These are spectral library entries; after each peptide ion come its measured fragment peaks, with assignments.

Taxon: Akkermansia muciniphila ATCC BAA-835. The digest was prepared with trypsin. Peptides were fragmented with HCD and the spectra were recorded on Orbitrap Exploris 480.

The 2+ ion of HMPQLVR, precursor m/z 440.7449
101.071 4 immonium Q
104.053 2 immonium M
110.071 27 immonium H
115.050 2
117.102 8
120.081 23
127.086 3
129.102 6
130.086 3
136.075 9
138.066 2
145.060 6
147.113 6
148.086 1
158.092 1 y1-NH3
159.113 2
169.097 4
169.133 3
173.055 12
175.119 10 y1
193.108 41
194.080 2
197.128 3
198.087 3
199.071 2
207.112 2
211.107 8
212.104 2
216.098 2
226.119 3
228.134 22
230.114 2
241.111 13 a2
244.093 2
255.145 4
260.197 4
268.166 2
269.106 31 b2
272.172 5
277.176 10
278.114 2
306.695 2 y5^2
311.169 1
312.153 1
315.202 2
318.693 4
319.173 5
323.172 2
326.183 2
327.701 2
329.181 6
339.204 4 int(PQL)
341.222 3
343.206 5
347.204 2
361.151 2
361.243 3
373.717 5
374.208 4
379.160 2
382.725 4
423.174 2
423.747 4
432.252 2
452.205 3
456.292 7
457.276 2
458.258 2
462.188 2
466.243 2
475.288 9
476.244 3
480.194 14
498.263 5
523.259 3
553.345 56
580.279 4
591.272 2
594.371 2
595.355 3 y5-NH3
599.268 2
602.363 4
610.367 10
612.382 100 y5
636.380 2
637.298 3
638.351 20
654.393 48
675.394 2
694.317 7
695.331 2
709.386 9
733.403 2
738.341 2
743.423 19 y6
747.413 2
764.439 2
765.427 6
766.409 10
782.456 3
Reliability: strong, 90%

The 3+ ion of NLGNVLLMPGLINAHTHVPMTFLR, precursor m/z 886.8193
110.071 7 immonium H
129.102 12
130.065 9
136.076 53
159.092 51
175.119 11 y1
187.087 5
200.139 27 a2
228.134 20 b2
237.123 5
258.122 9
265.118 11
266.161 5
271.141 6 int(GNV)
285.156 8 b3
288.134 5
299.102 5
316.128 15
359.240 5
373.172 5
384.224 5 int(LGNV)
387.166 6
399.199 13 b4
432.678 9
453.246 6
470.270 5 a5
472.324 5
481.239 11 b5-NH3
498.266 18 b5
514.209 21
549.300 5
563.744 24
566.328 7 int(PGLINA)
575.367 6
594.325 9 b6-NH3
599.261 18
609.384 12
611.344 6 b6
630.250 5
686.401 5
704.410 8
705.070 9
705.403 20
707.409 7 b7-NH3
712.365 5 y12^2
727.814 5
764.413 35 y6
768.911 5 y13^2
793.307 10
810.123 5
822.494 9
833.973 5
834.464 5
853.963 5 y15^2
862.151 8
864.343 44
893.486 10 y16-H2O^2
893.979 12 y16-NH3^2
895.830 8
902.492 100 y16^2
950.189 6
950.821 5
951.537 8
959.024 12
960.008 5
968.007 38 y17^2
1000.553 9 y8
1024.553 28 y18^2
1027.409 48
1040.565 6
1048.591 6
1057.106 51
1058.579 8
1081.098 32 y19^2
1082.570 6
1098.616 8
1101.584 12 y9
1113.649 5
1126.482 15
1127.508 7
1130.627 6 y20^2
1157.162 10
1197.515 15
1199.660 10
1200.641 5
1214.673 20
1216.161 12 y22^2
1238.645 8 y10
1240.571 7
1264.703 5
1268.554 37
1292.719 16
1343.320 10
1343.748 13
1409.796 22
1423.746 6 y12
1424.760 11 y12 iso1
1538.844 9
1539.829 6 b15-H2O
1803.983 6 y16
Reliability: very strong, 99%

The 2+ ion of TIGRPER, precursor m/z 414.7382
101.071 7
103.518 3
112.087 9 immonium R-NH3
119.244 2
129.065 3
129.102 27
130.086 6
136.076 9
138.232 2
143.118 7
147.113 5
149.288 2
158.092 4 y1-NH3
173.129 12
175.119 51 y1
185.164 6
186.087 2
187.122 4
187.144 99 a2
187.161 2
191.327 2
201.124 3
215.139 11 b2
221.114 3
233.560 2
244.164 4 a3
269.078 3
279.160 3 y4^2
299.139 3
303.213 3
304.162 4 y2
307.674 5 y5^2
355.700 5 y6-NH3^2
364.215 7 y6^2
375.205 11
383.198 3 y3-H2O
383.718 3
384.191 3 y3-NH3
388.214 7
392.724 65
397.218 9
401.213 25 y3
402.226 5
405.734 11 precursor-H2O^2
406.229 15 precursor-NH3^2
428.260 9 b4
458.231 3
460.233 3
484.762 2
498.246 3
498.761 5
501.315 4
514.308 6
543.324 3
548.232 3
549.233 3
554.304 15
555.318 9
571.331 2
572.313 11
588.323 4
597.310 100 y5-NH3
610.337 3
614.336 10 y5
615.356 8
626.362 14 a6
629.298 18
630.352 5
653.271 4
654.357 23 b6
672.365 18
684.377 9
710.388 8 y6-NH3
Reliability: very strong, 99%